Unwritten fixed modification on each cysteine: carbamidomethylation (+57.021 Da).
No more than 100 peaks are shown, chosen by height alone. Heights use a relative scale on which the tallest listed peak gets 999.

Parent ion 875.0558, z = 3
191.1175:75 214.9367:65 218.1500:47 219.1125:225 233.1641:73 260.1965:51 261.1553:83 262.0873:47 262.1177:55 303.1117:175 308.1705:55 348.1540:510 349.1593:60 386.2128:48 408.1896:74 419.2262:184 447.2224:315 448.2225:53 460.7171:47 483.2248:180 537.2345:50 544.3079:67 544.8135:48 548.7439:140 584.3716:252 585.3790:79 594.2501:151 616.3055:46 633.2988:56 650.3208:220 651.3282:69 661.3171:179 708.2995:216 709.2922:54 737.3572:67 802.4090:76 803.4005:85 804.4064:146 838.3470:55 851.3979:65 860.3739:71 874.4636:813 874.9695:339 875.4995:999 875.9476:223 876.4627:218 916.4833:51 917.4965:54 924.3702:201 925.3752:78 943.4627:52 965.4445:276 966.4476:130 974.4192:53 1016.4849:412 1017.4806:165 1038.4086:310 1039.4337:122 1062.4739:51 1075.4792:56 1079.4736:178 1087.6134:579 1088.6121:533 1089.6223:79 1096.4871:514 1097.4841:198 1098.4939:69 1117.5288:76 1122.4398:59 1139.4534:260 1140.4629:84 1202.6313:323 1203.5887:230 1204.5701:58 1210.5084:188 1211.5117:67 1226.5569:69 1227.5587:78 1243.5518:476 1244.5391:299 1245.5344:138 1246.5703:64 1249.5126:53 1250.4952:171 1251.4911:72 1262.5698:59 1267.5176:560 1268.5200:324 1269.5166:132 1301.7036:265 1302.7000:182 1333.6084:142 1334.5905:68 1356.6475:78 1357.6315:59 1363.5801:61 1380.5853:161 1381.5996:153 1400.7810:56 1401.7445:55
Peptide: GHLDNISNNMFIGATNSENGEM(+15.99)NK, probability 99%
Share of listed intensity explained: 39%; Backbone bonds with an ion: 17 of 23; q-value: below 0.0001; Protein: Aconitate hydratase, mitochondrial (A0A7M7IW42); Protein positions: 614-637; Protein's organism: Nasonia vitripennis; Residues the ladder does not order: G1-L3, D4-N5, S17-E18, G20-E21, N23-K24
Annotation: 261.16 -> y2, 262.09 -> M(+15.99)N internal, 308.17 -> b3, 408.19 -> y3, 483.22 -> b9(2+), 537.23 -> b5, 548.74 -> b10(2+), 594.25 -> y5, 633.30 -> b6-17, 650.32 -> b6, 651.33 -> b6 M+1, 708.30 -> y6, 737.36 -> b7, 851.40 -> b8, 860.37 -> y8-64, 924.37 -> y8, 925.38 -> y8 M+1, 965.44 -> b9, 966.45 -> b9 M+1, 974.42 -> y9-64, 1038.41 -> y9, 1079.47 -> b10-17, 1096.49 -> b10, 1097.48 -> b10 M+1, 1098.49 -> b10 M+2, 1122.44 -> y10-17, 1139.45 -> y10, 1140.46 -> y10 M+1, 1210.51 -> y11, 1211.51 -> y11 M+1, 1243.55 -> b11, 1249.51 -> y12-18, 1250.50 -> y12-17, 1251.49 -> y12-17 M+1, 1267.52 -> y12, 1268.52 -> y12 M+1, 1269.52 -> y12 M+2, 1356.65 -> b12, 1363.58 -> y13-17, 1380.59 -> y13, 1381.60 -> y13 M+1

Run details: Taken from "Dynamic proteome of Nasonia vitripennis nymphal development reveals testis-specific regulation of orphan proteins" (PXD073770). Organism: Nasonia vitripennis. The digestion used trypsin. For these measurements the instrument was Q Exactive HF.